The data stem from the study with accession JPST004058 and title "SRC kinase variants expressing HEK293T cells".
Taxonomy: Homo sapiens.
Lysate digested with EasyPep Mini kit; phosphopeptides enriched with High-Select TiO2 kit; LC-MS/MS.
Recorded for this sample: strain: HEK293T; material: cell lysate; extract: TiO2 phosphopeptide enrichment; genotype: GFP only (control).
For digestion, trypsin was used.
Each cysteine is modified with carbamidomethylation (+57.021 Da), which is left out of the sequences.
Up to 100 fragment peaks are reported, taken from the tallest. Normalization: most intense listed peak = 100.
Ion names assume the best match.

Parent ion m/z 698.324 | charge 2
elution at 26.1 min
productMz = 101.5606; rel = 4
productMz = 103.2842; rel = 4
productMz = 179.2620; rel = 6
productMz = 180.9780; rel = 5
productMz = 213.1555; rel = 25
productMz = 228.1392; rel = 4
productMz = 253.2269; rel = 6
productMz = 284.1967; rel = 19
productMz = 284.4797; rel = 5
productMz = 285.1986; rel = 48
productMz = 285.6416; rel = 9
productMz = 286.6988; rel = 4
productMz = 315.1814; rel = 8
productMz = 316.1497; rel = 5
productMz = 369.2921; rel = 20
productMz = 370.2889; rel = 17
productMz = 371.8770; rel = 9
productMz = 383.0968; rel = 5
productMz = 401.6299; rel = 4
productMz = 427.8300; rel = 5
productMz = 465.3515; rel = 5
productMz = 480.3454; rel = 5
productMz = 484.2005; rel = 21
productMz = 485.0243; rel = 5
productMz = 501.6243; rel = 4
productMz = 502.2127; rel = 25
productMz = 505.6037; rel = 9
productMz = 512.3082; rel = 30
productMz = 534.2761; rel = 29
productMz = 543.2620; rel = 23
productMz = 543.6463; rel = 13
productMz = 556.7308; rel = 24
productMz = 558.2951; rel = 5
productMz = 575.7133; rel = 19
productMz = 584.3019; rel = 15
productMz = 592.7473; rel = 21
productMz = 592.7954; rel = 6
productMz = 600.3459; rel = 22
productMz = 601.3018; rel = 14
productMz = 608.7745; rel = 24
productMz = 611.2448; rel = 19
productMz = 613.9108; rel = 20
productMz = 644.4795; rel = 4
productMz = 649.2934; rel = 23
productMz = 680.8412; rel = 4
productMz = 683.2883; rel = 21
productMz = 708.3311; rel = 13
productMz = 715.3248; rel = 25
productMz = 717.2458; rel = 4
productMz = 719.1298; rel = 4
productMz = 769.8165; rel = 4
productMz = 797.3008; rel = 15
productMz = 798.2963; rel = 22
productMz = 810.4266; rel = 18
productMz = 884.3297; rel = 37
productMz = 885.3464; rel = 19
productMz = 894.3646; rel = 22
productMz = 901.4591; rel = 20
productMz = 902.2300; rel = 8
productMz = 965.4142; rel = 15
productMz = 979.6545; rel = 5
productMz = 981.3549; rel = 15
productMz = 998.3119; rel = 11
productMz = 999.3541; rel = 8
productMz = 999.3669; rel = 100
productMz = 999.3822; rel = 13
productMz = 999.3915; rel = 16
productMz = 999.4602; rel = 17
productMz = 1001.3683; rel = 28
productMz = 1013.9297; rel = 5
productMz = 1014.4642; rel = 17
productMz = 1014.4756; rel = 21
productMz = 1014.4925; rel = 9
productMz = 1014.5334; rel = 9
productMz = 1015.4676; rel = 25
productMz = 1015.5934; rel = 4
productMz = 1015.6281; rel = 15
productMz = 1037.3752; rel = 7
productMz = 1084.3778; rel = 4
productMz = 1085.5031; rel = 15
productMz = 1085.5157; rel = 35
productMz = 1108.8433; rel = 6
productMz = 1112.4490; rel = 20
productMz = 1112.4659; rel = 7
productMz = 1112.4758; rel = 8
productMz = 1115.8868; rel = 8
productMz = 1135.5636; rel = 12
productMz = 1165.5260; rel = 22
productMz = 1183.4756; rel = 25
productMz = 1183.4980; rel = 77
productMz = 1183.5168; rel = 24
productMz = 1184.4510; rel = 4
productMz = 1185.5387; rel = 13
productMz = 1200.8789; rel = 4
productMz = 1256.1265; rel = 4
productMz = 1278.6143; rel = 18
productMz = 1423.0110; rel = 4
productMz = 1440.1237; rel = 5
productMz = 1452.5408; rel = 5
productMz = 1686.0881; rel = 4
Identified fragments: y5 = 611.2448 | y7 = 797.3008 | y8 = 884.3297 | y9 = 999.3669 | y10 = 1112.4490 | y10++ = 556.7308 | y11 = 1183.4980 | b2 = 213.1555 | b3 = 284.1967 | b5 = 512.3082 | y6-H3PO4 = 584.3019 | y9-H2O = 981.3549 | y10-H3PO4 = 1014.4756 | y11-H3PO4 = 1085.5157 | y11-H3PO4++ = 543.2620 | internal IDS = 316.1497
Best match: VIAIDSDAES[+79.9663]PAK
Match probability: 99%
Monoisotopic mass: 1394.6330 Da | Backbone bonds with an ion: 6 of 12 | Protein match: Retinoblastoma-like protein 1 (RBL1, P28749) | Residues: 1032-1044